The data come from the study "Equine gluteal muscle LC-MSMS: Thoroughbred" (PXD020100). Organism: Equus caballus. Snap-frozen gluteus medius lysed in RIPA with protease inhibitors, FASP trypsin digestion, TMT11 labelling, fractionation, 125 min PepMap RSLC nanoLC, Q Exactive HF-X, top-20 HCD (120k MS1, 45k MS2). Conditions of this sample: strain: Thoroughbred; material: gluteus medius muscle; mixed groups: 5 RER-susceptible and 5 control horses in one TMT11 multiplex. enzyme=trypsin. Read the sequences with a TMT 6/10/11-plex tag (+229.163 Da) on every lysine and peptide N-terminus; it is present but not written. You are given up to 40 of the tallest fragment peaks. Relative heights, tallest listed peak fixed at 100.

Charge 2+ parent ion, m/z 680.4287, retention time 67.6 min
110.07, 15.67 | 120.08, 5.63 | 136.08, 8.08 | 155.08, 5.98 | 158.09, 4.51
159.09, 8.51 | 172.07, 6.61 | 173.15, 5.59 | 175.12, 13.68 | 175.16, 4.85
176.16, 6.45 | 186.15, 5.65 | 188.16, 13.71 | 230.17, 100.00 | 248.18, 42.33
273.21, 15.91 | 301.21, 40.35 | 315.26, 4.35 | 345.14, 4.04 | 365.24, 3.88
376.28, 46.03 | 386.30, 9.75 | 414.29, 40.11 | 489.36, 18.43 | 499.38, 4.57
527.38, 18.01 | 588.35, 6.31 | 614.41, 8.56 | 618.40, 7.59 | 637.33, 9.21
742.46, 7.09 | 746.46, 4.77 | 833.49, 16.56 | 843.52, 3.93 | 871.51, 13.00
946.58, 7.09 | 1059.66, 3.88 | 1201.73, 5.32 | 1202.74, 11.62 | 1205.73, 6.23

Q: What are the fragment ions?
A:
  376.28 y1 +K
  489.36 y2 +I
  618.40 y3 +E
  746.46 y4 +Q
  833.49 y5 +S
  946.58 y6 +I
  1059.66 y7 +L
  301.21 b1 +A
  414.29 b2 +L
  527.38 b3 +I
  614.41 b4 +S
  742.46 b5 +Q
  871.51 b6 +E
  273.21 a1
  386.30 a2
  499.38 a3
  843.52 a6
  345.14 internal-SQE
  230.17 cleaved tag

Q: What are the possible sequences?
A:
1. ALISQEIK 99%

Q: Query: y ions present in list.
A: y1, y2, y3, y4, y5, y6 and y7.

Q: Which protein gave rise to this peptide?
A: Titin (TTN, A0A5F5PKC5), residues 33911 to 33918.